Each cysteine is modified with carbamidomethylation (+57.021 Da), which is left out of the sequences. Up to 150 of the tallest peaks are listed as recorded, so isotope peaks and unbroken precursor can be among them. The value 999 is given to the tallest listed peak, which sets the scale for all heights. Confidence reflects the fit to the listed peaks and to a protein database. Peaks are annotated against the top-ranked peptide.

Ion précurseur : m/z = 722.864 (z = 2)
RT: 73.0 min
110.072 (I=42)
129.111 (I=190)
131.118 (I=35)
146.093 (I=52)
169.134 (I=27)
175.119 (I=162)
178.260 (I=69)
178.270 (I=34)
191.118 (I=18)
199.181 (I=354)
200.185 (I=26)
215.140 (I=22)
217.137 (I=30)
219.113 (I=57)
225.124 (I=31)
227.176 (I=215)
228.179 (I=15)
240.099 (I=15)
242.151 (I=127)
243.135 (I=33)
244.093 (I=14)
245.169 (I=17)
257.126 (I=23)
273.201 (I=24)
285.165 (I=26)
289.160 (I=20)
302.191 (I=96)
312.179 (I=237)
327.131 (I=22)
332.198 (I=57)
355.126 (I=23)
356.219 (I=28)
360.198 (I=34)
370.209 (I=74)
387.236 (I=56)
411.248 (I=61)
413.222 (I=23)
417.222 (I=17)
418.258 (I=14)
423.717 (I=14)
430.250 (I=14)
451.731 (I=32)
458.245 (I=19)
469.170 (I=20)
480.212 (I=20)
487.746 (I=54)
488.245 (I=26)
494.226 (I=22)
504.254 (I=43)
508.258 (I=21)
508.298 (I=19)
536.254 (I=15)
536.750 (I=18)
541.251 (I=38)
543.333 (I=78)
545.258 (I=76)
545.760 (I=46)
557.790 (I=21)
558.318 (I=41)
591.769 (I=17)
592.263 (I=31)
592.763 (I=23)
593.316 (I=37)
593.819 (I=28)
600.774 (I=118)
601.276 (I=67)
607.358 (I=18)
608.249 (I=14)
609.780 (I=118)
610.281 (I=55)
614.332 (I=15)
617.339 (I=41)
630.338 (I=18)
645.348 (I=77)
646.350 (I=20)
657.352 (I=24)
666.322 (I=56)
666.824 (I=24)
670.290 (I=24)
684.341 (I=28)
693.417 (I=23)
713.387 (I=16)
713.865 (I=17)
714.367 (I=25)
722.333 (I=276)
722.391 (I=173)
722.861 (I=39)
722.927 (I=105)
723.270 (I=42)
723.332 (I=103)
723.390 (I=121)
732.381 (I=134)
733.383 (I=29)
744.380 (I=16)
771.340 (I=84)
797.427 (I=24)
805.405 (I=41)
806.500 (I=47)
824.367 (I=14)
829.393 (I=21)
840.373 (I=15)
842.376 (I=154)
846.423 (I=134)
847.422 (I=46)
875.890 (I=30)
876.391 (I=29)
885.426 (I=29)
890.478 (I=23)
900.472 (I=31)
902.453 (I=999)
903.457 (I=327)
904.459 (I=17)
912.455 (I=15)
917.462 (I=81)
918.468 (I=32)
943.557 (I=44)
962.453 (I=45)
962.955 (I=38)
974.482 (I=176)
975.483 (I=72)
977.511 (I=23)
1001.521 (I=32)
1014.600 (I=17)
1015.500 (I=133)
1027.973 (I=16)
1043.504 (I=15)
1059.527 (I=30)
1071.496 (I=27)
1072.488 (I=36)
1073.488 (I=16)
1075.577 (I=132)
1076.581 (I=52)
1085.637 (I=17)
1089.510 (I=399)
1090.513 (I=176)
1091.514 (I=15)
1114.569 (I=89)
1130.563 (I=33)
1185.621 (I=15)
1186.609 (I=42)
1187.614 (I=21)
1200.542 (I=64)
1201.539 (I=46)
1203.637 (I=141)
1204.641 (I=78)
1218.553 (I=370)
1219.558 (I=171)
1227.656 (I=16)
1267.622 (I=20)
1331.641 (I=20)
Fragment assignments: 175.119 [y1 +R], 312.179 [y2 +H], 411.248 [y3 +V], 558.318 [y4 +F], 645.348 [y5 +S], 732.381 [y6 +S], 846.423 [y7 +N], 423.717 [y7++], 917.462 [y8 +A], 974.482 [y9 +G], 487.746 [y9++], 1089.510 [y10 +N(+0.98)], 545.258 [y10++], 1218.553 [y11 +E], 609.780 [y11++], 1331.641 [y12 +L], 666.322 [y12++], 227.176 [b2 +LL], 356.219 [b3 +E], 714.367 [y6-H2O], 829.393 [y7-NH3], 1071.496 [y10-H2O], 1072.488 [y10-NH3], 536.254 [y10-H2O++], 536.750 [y10-NH3++], 1200.542 [y11-H2O], 600.774 [y11-H2O++], 199.181 [a2], 713.865 [p-H2O++], 722.861 [p++], 215.140 [internal-LE-CO], 225.124 [internal-LE-H2O], 243.135 [internal-LE], 244.093 [internal-N(+0.98)GA], 110.072 [imm. H], 200.185 [a2 M+1], 228.179 [b2 M+1], 488.245 [y9++ M+1], 545.760 [y10++ M+1], 601.276 [y11-H2O++ M+1], 610.281 [y11++ M+1], 646.350 [y5 M+1], 666.824 [y12++ M+1], 733.383 [y6 M+1], 847.422 [y7 M+1], 918.468 [y8 M+1], 975.483 [y9 M+1], 1073.488 [y10-NH3 M+1], 1090.513 [y10 M+1], 1091.514 [y10 M+2], 1201.539 [y11-H2O M+1], 1219.558 [y11 M+1]
Sequences that fit: {"LLEN(+0.98)GANSSFVHR": "99%"}
Mods: deamidation on N4; Elemental formula: C62H97N19O21; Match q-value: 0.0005; Source protein: Bifunctional protein PutA (putA, Q2JYR2); Species: Rhizobium etli; Neutral mass: 1443.713 Da; Order not fixed by the main ion series: none

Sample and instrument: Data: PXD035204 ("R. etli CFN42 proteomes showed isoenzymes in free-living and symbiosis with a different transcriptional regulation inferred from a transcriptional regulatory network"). Biological source: Rhizobium etli CFN 42. Sample details: strain: CFN42; material: free-living cells; setting: free-living culture; time: 6 h growth; medium: minimal medium with ammonium chloride and succinate. Protein digestion was performed with trypsin. Fragment spectra were generated by HCD and measured on LTQ.